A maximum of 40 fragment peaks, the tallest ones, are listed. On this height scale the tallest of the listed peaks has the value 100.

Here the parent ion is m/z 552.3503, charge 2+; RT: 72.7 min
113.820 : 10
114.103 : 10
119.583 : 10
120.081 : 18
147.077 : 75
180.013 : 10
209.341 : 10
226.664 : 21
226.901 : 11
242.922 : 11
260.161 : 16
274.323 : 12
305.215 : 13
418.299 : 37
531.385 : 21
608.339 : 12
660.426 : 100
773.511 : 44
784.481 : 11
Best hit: (tmtpro)-LLELALQ
How sure: 99%
Modified residues: a TMTpro tag on the N-terminus
Elemental formula: C45[13C]7H91N9[15N]2O14
Calculated monoisotopic mass: 1102.6923 Da
Matched intensity: 68%
Taxon: Homo sapiens
Cleavage: one end was not made by the enzyme
Residues whose order the peaks leave open: none
Peaks accounted for:
* 147.077 = y(1)
* 260.161 = y(2)
* 305.215 = cleaved tag
* 418.299 = b(1)
* 531.385 = b(2)
* 660.426 = b(3)
* 773.511 = b(4)

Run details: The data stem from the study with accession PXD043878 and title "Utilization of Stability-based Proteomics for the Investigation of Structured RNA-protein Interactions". Species: Homo sapiens. Proteolytic enzyme: trypsin. Recorded with HCD fragmentation (instrument: Orbitrap Exploris 480).